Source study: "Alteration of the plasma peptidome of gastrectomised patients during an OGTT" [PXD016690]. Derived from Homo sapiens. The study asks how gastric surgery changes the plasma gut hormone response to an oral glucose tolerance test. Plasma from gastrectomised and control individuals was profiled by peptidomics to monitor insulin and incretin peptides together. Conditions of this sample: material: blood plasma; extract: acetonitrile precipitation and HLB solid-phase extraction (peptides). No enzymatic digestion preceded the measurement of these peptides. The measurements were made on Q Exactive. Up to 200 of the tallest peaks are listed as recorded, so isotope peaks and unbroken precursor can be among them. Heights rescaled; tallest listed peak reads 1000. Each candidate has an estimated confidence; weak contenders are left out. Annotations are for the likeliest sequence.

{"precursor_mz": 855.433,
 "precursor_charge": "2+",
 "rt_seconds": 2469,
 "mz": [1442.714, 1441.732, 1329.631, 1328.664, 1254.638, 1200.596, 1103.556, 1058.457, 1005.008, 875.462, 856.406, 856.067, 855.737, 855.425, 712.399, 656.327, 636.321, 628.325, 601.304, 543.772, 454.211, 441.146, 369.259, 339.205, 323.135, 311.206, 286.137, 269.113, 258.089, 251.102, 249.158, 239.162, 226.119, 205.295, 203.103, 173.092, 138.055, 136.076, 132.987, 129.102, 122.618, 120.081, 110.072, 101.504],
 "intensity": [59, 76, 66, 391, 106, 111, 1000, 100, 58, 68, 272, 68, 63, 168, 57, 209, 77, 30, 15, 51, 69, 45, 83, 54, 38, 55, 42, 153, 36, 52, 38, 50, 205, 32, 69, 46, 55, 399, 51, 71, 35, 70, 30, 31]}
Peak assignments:
| m/z | ion |
|---|---|
| 269.113 | y2 |
| 369.259 | b3 |
| 712.399 | b6 |
| 875.462 | b7 |
| 1103.556 | b9 |
| 1200.596 | b10 |
| 636.321 | b11++ |
| 1328.664 | b12 |
| 1441.732 | b13 |
| 251.102 | y2-H2O |
| 543.772 | b9-NH3++ |
| 1254.638 | b11-NH3 |
| 656.327 | b12-NH3++ |
| 855.425 | precursor++ |
| 136.076 | immonium Y |
Proposed peptide: RVITNQYNNPAGLYS (prob. 99%)
Modifications: none | Theoretical neutral mass: 1708.8533 Da | Bond coverage: 8 of 14 | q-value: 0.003 | From protein: PDZ and LIM domain protein 1 (PDLIM1, O00151) | Location: 138-152 | Observed mass: 1708.851 Da | Order not fixed by the main ion series: R1-I3, T4-Q6, Y14-S15